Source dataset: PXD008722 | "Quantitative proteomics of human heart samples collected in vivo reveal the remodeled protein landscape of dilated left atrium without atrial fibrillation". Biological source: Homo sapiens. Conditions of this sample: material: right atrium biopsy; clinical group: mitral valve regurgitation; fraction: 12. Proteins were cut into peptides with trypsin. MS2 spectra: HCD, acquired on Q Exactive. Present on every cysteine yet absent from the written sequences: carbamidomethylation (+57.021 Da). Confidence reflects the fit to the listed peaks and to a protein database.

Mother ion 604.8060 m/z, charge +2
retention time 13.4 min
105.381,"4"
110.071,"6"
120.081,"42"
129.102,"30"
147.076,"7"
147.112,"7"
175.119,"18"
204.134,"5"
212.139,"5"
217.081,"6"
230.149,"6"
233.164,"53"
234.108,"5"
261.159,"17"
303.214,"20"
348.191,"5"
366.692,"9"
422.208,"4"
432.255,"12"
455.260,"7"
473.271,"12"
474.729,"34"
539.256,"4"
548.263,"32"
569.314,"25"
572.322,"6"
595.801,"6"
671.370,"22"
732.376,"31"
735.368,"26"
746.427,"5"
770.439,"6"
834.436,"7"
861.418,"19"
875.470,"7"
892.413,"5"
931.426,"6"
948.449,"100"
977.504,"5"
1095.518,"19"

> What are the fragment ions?
y1 at 175.119; y2 at 303.214; y3 at 432.255; y4 at 569.314; y5 at 732.376; y5++ at 366.692; y6 at 861.418; y7 at 948.449; y7++ at 474.729; y8 at 1095.518; y8++ at 548.263; b2 at 261.159; b3 at 348.191; y6-H2O++ at 422.208; y7-NH3 at 931.426; y8-H2O++ at 539.256; a2 at 233.164; parent-H2O++ at 595.801; internal SE at 217.081; imm(H) at 110.071; imm(F) at 120.081

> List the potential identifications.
{"LFSEYHEKR": "99%"}